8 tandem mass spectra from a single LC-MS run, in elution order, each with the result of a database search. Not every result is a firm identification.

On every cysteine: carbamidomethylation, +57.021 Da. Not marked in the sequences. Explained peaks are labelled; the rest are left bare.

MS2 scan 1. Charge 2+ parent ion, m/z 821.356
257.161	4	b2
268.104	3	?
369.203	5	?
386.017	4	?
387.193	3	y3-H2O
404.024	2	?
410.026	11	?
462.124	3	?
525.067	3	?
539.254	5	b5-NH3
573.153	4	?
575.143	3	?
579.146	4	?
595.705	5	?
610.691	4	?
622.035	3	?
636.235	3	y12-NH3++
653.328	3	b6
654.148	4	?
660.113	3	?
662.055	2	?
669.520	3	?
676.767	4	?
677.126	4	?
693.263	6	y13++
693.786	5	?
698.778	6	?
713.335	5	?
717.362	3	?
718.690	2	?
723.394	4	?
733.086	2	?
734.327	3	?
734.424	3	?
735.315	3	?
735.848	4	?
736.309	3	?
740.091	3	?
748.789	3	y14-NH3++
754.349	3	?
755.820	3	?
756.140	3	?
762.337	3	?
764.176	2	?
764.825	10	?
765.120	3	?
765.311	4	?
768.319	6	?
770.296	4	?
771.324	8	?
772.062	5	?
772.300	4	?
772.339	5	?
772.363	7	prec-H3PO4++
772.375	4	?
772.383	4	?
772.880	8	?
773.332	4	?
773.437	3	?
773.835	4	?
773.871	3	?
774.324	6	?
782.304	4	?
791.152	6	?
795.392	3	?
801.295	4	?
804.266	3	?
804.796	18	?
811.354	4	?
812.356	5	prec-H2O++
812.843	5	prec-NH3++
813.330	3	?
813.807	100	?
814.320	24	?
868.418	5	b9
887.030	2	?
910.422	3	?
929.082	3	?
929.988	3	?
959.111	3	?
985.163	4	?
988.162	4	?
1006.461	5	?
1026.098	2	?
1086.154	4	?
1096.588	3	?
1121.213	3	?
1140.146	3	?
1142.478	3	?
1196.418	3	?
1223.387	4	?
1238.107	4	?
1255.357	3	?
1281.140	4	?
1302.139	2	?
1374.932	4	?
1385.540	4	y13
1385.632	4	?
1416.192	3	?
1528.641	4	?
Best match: KQPDSPAGSTTS(+79.97)EEK
Conf.: 0.20
Other contenders: KQPDS(+79.97)PAGSTTSEEK - 0.20; KQPDSPAGST(+79.97)TSEEK - 0.10; KQPDSPAGSTT(+79.97)SEEK - 0.05

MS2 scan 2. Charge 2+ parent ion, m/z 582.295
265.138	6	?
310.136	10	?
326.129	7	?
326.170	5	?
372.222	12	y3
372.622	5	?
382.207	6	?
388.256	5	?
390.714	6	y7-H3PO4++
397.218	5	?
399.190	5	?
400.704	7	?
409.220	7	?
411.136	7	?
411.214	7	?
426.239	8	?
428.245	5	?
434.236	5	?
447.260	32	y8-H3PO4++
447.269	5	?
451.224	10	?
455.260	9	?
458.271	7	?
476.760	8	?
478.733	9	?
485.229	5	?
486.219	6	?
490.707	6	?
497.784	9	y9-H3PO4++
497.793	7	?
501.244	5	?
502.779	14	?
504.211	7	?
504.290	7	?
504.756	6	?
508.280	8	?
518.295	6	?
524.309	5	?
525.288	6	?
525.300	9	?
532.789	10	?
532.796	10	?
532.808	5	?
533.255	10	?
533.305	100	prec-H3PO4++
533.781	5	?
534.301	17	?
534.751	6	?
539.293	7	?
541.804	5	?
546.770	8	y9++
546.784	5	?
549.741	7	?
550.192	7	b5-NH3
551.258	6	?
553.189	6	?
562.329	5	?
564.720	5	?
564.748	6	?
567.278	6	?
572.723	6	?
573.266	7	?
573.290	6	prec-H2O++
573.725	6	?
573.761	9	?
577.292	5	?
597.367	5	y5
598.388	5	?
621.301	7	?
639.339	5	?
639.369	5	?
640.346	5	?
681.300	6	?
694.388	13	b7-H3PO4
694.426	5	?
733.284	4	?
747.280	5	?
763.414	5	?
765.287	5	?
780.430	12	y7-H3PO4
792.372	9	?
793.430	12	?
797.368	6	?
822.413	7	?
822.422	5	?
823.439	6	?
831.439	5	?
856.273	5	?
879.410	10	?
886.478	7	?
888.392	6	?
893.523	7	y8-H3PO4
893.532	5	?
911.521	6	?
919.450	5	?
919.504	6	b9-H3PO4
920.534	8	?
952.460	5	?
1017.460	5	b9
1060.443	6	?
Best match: ATLS(+79.97)NPKPQK
Conf.: 0.95
Other contenders: none
Explained intensity: 29%

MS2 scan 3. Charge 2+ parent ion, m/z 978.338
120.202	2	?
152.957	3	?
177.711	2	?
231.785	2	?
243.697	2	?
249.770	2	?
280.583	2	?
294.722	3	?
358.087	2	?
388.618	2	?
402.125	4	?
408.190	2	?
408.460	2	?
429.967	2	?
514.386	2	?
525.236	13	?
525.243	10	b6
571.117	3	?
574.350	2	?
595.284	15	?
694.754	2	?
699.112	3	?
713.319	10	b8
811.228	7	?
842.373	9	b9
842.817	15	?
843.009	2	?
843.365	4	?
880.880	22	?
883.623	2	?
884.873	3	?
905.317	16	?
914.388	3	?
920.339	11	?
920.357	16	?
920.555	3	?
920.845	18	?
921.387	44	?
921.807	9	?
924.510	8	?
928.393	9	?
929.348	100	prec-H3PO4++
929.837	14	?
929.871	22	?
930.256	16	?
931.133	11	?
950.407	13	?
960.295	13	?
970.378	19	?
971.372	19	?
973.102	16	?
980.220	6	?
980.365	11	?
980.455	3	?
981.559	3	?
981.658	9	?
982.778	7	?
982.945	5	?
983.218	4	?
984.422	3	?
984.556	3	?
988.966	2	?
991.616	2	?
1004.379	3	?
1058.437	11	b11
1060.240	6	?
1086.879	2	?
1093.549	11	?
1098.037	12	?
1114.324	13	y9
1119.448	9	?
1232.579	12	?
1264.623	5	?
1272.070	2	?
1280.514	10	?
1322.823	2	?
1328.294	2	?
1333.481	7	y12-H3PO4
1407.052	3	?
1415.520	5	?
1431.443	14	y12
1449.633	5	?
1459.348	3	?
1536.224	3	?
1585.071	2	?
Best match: GGHSSVSTESESS(+79.97)SFHS(+79.97)S
Conf.: 0.15
Other contenders: GGHSSVSTESES(+79.97)SSFHS(+79.97)S - 0.15; GGHSSVSTESESSS(+79.97)FHS(+79.97)S - 0.10

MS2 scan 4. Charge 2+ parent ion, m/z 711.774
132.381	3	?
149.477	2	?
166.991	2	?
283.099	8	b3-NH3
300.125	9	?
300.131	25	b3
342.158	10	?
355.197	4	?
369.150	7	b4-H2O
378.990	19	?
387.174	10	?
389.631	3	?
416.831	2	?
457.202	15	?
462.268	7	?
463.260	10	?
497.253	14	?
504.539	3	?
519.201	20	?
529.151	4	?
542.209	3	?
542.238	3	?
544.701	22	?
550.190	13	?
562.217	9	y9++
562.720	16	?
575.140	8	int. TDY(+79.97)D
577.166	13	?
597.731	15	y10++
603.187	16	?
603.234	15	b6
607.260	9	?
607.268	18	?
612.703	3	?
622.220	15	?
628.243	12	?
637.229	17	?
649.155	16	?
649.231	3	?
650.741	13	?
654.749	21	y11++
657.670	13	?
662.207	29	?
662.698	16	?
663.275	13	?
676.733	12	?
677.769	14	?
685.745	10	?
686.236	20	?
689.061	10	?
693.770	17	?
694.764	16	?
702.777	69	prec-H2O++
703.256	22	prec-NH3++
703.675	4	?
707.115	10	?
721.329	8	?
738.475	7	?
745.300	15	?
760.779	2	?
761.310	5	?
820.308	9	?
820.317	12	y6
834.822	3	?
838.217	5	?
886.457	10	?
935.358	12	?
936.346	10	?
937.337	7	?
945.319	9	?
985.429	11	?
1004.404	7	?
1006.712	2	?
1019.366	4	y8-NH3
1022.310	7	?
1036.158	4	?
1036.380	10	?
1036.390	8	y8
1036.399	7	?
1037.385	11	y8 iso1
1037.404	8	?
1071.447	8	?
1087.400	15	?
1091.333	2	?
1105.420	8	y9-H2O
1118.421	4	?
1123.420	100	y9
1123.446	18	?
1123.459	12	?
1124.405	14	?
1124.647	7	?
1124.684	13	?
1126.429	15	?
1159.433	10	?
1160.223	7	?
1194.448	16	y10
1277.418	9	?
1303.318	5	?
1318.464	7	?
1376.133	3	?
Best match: NNASTDY(+79.97)DLSDK
Conf.: 0.90
Other contenders: none
Explained intensity: 30%

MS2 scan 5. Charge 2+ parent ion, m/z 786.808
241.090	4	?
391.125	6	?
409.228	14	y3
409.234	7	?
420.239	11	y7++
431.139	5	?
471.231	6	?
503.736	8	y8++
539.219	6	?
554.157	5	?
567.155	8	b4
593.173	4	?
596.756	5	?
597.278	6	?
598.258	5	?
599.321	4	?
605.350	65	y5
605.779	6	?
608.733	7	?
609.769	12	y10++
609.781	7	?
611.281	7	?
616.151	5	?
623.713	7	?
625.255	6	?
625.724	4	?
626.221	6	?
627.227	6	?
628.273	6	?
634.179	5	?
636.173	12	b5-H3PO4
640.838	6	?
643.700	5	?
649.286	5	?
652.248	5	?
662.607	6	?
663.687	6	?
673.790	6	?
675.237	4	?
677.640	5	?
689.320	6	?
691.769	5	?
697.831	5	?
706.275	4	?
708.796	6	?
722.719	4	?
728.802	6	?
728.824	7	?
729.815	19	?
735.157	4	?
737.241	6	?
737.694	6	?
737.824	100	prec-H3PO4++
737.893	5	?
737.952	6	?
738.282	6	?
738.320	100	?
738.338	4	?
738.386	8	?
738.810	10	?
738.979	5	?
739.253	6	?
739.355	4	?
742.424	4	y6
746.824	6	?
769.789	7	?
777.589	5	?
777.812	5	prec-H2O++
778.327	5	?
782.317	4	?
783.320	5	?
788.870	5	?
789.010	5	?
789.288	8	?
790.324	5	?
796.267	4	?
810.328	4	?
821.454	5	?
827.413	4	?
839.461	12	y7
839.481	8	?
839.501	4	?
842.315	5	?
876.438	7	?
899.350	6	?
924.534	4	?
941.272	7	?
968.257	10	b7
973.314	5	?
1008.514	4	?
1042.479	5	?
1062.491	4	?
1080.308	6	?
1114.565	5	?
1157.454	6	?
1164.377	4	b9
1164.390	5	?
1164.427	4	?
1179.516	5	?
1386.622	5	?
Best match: (-17.03)-QY(+79.97)PDS(+79.97)PHPVPHR
Conf.: 0.99
Other contenders: none
Explained intensity: 31%

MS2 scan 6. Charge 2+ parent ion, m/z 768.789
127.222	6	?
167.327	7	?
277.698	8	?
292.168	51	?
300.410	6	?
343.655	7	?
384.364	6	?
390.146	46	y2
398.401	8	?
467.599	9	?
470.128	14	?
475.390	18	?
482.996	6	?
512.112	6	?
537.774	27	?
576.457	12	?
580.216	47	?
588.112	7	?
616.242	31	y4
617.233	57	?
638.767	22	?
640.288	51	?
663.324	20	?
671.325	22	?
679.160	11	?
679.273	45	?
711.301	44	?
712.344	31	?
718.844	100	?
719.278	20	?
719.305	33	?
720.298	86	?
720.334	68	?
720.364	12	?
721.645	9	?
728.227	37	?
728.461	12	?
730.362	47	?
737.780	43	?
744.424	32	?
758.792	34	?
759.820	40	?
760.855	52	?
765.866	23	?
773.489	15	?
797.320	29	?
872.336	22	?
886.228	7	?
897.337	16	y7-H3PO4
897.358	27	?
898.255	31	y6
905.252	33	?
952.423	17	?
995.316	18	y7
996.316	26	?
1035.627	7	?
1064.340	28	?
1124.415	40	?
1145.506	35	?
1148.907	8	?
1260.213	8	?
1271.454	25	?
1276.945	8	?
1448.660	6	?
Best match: SYYKPDS(+79.97)PEY(+79.97)K
Conf.: 0.85
Other contenders: none
Explained intensity: 9%

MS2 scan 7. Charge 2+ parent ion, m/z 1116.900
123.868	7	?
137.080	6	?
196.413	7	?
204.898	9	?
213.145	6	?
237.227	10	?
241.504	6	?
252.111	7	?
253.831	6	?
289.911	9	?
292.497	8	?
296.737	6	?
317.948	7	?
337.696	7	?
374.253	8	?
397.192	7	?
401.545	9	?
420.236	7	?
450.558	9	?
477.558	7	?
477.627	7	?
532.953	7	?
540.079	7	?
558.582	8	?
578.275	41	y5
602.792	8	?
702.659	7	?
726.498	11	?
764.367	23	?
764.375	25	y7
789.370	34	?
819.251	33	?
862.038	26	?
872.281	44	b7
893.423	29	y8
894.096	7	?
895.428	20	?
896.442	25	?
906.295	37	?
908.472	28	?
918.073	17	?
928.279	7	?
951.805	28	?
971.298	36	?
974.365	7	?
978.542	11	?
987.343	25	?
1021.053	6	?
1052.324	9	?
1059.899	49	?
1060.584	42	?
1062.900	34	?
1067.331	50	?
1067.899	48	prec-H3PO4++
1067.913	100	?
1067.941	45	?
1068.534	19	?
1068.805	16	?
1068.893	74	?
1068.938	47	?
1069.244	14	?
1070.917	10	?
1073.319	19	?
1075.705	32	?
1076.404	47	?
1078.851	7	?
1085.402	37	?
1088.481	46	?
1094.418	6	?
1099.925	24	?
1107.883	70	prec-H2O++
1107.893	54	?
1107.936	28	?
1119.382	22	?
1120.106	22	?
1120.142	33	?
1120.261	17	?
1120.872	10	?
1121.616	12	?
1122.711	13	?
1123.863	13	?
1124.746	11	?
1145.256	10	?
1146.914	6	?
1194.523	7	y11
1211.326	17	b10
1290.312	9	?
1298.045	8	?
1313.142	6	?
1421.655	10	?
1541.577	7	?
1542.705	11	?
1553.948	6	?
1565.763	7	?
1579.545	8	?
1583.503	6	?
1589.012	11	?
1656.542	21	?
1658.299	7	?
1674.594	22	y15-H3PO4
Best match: M(+15.99)LAES(+79.97)DES(+79.97)GDEESVSQTDK
Conf.: 0.90
Other contenders: none
Explained intensity: 15%

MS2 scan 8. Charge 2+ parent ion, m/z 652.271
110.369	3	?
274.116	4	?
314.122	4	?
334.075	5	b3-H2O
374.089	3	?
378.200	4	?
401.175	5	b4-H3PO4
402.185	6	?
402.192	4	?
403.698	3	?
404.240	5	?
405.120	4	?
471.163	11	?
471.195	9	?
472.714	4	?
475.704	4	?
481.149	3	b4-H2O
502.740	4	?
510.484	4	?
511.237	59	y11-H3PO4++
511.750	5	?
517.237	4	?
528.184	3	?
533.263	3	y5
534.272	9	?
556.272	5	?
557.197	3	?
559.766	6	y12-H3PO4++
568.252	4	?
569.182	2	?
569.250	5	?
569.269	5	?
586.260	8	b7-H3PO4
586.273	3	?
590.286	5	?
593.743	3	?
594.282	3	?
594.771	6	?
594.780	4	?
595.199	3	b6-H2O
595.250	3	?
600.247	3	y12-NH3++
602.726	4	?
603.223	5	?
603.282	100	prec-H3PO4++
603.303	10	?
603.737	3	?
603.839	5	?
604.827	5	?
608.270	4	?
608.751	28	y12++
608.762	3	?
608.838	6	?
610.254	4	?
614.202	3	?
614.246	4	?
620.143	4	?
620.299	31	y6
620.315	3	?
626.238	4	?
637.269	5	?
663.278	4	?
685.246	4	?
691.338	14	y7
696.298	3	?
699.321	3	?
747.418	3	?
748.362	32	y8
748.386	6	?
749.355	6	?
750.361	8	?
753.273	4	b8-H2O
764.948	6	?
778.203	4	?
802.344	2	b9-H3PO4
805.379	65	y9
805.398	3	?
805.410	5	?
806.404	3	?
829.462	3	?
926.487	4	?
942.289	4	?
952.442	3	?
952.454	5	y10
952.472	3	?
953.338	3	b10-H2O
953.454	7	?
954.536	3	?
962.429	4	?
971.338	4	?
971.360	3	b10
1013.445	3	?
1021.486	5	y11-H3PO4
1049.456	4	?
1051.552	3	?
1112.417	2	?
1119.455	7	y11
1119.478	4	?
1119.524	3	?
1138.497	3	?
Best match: SPS(+79.97)FGGASEASAR
Conf.: 0.99
Other contenders: none
Explained intensity: 54%

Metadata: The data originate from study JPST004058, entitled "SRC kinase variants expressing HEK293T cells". Sample source (organism): Homo sapiens. Proteolysis: trypsin.